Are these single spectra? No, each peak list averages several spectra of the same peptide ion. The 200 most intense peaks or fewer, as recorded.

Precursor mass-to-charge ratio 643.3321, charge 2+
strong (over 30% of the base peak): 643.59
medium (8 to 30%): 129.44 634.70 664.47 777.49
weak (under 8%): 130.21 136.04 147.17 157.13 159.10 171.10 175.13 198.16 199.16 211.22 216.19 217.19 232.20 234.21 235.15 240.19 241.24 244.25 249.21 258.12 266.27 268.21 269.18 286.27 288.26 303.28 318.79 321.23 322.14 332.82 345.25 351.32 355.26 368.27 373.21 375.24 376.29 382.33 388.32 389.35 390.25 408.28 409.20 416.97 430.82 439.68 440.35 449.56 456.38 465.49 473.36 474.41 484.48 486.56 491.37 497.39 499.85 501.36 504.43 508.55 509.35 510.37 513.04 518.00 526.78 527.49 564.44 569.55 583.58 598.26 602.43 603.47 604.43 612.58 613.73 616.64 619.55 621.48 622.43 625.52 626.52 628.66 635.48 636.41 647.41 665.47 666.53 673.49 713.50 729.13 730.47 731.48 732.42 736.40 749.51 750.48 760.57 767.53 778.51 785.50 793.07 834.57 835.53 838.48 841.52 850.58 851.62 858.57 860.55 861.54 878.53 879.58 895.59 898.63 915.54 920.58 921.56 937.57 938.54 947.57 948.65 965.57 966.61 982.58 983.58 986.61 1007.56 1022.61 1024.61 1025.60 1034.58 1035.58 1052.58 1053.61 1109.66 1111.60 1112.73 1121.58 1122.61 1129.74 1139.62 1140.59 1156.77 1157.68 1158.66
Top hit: RAC[Carbamidomethyl]LYLTSSSK
Estimated confidence: near certain
Could also be: none found
Formula: C54H92N16O18S | Theoretical neutral mass: 1284.6496 Da | Bond coverage: 8 of 10 | Order not shown by the fragments: R1-C3
Assignments: 136.04 is imm Y, 147.17 is y1, 211.22 is b2-NH3, 216.19 is y2-H2O, 234.21 is y2, 321.23 is y3, 388.32 is b3, 408.28 is y4, 409.20 is y4 13C, 473.36 is a4, 491.37 is y5-H2O, 501.36 is b4, 509.35 is y5, 510.37 is y5 13C, 622.43 is y6, 634.70 is precursor-H2O++, 636.41 is a5, 647.41 is b5-NH3, 664.47 is b5, 665.47 is b5 13C, 749.51 is a6, 767.53 is y7-H2O, 777.49 is b6, 778.51 is b6 13C, 785.50 is y7, 860.55 is b7-H2O, 878.53 is b7, 879.58 is b7 13C, 898.63 is y8, 937.57 is a8, 947.57 is b8-H2O, 948.65 is b8-H2O 13C, 965.57 is b8, 966.61 is b8 13C, 1034.58 is b9-H2O, 1052.58 is b9, 1053.61 is b9 13C, 1121.58 is b10-H2O, 1139.62 is b10, 1140.59 is b10 13C

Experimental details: The sample was sourced from Zea mays. Peptide fragmentation: HCD. Fragment tolerance: 0.5 m/z.